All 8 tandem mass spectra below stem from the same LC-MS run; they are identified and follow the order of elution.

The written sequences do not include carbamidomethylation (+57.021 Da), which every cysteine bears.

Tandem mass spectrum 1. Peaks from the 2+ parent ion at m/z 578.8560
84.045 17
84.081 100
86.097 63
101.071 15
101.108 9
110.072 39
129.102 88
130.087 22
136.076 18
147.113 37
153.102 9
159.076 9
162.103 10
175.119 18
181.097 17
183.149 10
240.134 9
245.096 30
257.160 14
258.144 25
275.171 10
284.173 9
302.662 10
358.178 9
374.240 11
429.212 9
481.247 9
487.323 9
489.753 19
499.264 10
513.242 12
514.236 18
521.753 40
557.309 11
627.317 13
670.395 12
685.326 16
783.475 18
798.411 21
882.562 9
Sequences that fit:
  KSGANVILVQK, firm, 99%
Labelled peaks:
* 147.113 = y1
* 275.171 = y2
* 374.240 = y3
* 487.323 = y4
* 557.309 = b6
* 670.395 = b7
* 783.475 = b8
* 129.102 = y1-H2O
* 130.087 = y1-NH3
* 257.160 = y2-H2O
* 258.144 = y2-NH3
* 101.108 = a1
* 84.045 = imm(Q-NH3)
* 84.081 = imm(K-NH3)
* 86.097 = imm(L/I)
* 101.071 = imm(Q)
Apparently also in the isolation window: IPM[+15.9949]LADTNHK (2+), giving y2 284.173, b3 358.178, y4 499.264, y6 685.326, y7 798.411

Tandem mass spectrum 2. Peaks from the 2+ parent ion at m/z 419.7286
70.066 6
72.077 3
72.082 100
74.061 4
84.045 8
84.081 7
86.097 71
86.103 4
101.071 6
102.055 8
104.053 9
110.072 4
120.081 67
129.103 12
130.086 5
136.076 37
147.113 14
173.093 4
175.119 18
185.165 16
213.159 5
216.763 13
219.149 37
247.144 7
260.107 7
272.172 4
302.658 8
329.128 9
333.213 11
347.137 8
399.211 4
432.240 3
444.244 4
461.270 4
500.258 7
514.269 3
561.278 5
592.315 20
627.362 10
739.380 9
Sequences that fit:
  VFMQSVK, firm, 99%
Labelled peaks:
* 147.113 = y1
* 333.213 = y3
* 461.270 = y4
* 592.315 = y5
* 739.380 = y6
* 247.144 = b2
* 129.103 = y1-H2O
* 130.086 = y1-NH3
* 444.244 = y4-NH3
* 219.149 = a2
* 260.107 = internal MQ
* 329.128 = internal MQS-H2O
* 347.137 = internal MQS
* 72.082 = imm(V)
* 84.045 = imm(Q-NH3)
* 84.081 = imm(K-NH3)
* 101.071 = imm(Q)
* 104.053 = imm(M)
* 120.081 = imm(F)

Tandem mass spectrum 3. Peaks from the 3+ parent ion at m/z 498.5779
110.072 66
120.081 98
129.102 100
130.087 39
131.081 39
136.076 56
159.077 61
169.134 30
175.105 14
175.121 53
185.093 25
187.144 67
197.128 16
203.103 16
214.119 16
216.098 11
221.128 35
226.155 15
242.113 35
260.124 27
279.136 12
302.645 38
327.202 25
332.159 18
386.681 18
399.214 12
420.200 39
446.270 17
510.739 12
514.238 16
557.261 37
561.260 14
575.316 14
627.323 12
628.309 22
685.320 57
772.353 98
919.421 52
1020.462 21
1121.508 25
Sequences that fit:
  TGTITTFSGAHNMR, firm, 99%
Labelled peaks:
* 175.121 = y1
* 420.200 = y3
* 557.261 = y4
* 279.136 = y4++
* 628.309 = y5
* 685.320 = y6
* 772.353 = y7
* 386.681 = y7++
* 919.421 = y8
* 1020.462 = y9
* 510.739 = y9++
* 1121.508 = y10
* 561.260 = y10++
* 159.077 = b2
* 260.124 = b3
* 242.113 = b3-H2O
* 131.081 = a2
* 185.093 = internal TT-H2O
* 203.103 = internal TT
* 216.098 = internal SGA
* 110.072 = imm(H)
* 120.081 = imm(F)

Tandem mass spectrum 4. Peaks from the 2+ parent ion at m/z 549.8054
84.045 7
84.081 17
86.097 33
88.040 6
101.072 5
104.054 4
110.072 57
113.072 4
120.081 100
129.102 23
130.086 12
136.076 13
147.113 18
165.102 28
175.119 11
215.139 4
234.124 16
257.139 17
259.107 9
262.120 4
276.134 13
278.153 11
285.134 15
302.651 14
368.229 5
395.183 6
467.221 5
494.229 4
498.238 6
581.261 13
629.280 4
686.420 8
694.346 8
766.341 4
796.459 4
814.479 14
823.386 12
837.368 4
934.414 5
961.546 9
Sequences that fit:
  HFQSTLPLR, firm, 99%
Labelled peaks:
* 175.119 = y1
* 686.420 = y6
* 814.479 = y7
* 961.546 = y8
* 285.134 = b2
* 368.229 = y3-NH3
* 395.183 = b3-H2O
* 257.139 = a2
* 215.139 = internal TL
* 276.134 = internal FQ
* 84.045 = imm(Q-NH3)
* 86.097 = imm(L/I)
* 101.072 = imm(Q)
* 110.072 = imm(H)
* 120.081 = imm(F)
Apparently also in the isolation window: NFAHMMGYK (2+), giving y1 147.113, b2 262.120, y4 498.238, y5 629.280, y6 766.341, y7 837.368

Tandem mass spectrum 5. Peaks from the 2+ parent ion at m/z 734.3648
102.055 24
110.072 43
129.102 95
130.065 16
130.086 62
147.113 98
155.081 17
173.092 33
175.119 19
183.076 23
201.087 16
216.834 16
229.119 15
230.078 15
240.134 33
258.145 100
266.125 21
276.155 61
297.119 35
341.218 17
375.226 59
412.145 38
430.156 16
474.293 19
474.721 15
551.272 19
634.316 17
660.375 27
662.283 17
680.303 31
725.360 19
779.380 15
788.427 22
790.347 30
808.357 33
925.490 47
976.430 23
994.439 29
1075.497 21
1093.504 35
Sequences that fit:
  EANDLHQWVVEK, firm, 99%
Labelled peaks:
* 147.113 = y1
* 276.155 = y2
* 375.226 = y3
* 474.293 = y4
* 660.375 = y5
* 788.427 = y6
* 925.490 = y7
* 201.087 = b2
* 430.156 = b4
* 680.303 = b6
* 808.357 = b7
* 994.439 = b8
* 1093.504 = b9
* 129.102 = y1-H2O
* 130.086 = y1-NH3
* 258.145 = y2-H2O
* 183.076 = b2-H2O
* 297.119 = b3-H2O
* 412.145 = b4-H2O
* 662.283 = b6-H2O
* 790.347 = b7-H2O
* 976.430 = b8-H2O
* 1075.497 = b9-H2O
* 102.055 = a1
* 173.092 = a2
* 725.360 = parent-H2O++
* 229.119 = internal DL
* 230.078 = internal ND
* 266.125 = internal HQ
* 551.272 = internal HQWV
* 110.072 = imm(H)

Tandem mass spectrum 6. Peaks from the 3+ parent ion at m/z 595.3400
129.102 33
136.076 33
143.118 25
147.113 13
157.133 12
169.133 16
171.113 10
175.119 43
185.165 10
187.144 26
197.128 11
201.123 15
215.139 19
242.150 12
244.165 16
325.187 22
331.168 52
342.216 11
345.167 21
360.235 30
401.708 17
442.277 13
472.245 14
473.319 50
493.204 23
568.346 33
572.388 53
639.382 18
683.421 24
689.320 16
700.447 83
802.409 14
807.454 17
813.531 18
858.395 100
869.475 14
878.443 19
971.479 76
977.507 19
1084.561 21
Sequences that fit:
  GLGTREEDIIQVIGKR, firm, 99%
Labelled peaks:
* 175.119 = y1
* 360.235 = y3
* 473.319 = y4
* 572.388 = y5
* 700.447 = y6
* 813.531 = y7
* 807.454 = y14++
* 171.113 = b2
* 858.395 = b8
* 971.479 = b9
* 1084.561 = b10
* 683.421 = y6-NH3
* 342.216 = y6-NH3++
* 143.118 = a2
* 242.150 = internal IQ

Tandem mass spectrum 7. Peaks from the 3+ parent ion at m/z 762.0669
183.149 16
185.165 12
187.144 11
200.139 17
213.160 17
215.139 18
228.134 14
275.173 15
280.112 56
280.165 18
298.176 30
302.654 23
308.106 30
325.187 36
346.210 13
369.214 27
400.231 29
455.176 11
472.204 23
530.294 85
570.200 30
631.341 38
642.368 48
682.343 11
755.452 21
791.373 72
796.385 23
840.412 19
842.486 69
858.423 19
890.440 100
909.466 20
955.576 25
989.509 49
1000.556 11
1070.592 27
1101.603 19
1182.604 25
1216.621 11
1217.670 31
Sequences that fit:
  LTTAPSGTEPINIVVCTPSAGAK, firm, 99%
Labelled peaks:
* 275.173 = y3
* 346.210 = y4
* 530.294 = y6
* 631.341 = y7
* 791.373 = y8
* 890.440 = y9
* 989.509 = y10
* 215.139 = b2
* 858.423 = b9
* 1182.604 = b12
* 200.139 = y2-H2O
* 298.176 = b3-H2O
* 369.214 = b4-H2O
* 840.412 = b9-H2O
* 187.144 = a2
* 185.165 = internal IV-CO
* 213.160 = internal IV
* 228.134 = internal IN
* 325.187 = internal PIN
* 472.204 = internal PSGTE
Apparently also in the isolation window: CFFDISIGGKPAGR (2+), giving b2 308.106, y4 400.231, b3 455.176, b4 570.200, y7 642.368, y8 755.452, y9 842.486, y10 955.576, y11 1070.592, y12 1217.670

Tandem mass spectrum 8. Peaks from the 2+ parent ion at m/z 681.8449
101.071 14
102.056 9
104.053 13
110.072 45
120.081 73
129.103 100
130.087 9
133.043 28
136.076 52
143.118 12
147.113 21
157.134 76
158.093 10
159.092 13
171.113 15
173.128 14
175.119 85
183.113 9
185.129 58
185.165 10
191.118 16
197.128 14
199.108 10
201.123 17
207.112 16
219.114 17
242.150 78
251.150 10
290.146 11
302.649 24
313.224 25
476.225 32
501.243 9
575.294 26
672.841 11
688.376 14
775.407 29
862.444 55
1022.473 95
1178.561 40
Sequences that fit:
  ALGVCSSLVWDR, firm, 99%
Labelled peaks:
* 175.119 = y1
* 290.146 = y2
* 476.225 = y3
* 575.294 = y4
* 688.376 = y5
* 775.407 = y6
* 862.444 = y7
* 1022.473 = y8
* 1178.561 = y10
* 185.129 = b2
* 242.150 = b3
* 158.093 = y1-NH3
* 157.134 = a2
* 672.841 = parent-H2O++
* 143.118 = internal LG-CO
* 171.113 = internal LG
* 173.128 = internal SL-CO
* 183.113 = internal SL-H2O
* 201.123 = internal SL
* 133.043 = imm(C(cam))
* 159.092 = imm(W)

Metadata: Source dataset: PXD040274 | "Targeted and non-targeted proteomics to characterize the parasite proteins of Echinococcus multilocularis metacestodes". Material from Echinococcus multilocularis was analysed. Vesicle tissue lysed in 8 M urea, reduced, alkylated, short SDS-PAGE, lane cut into five slices, in-gel trypsin digestion; nanoLC C18 40-min gradient on Q Exactive, data-dependent top-10 label-free acquisition. Experimental condition: material: metacestode vesicle tissue; method: nanoLC C18, Q Exactive, data-dependent label-free. The protein sample was treated with trypsin for digestion. Frag. method: HCD.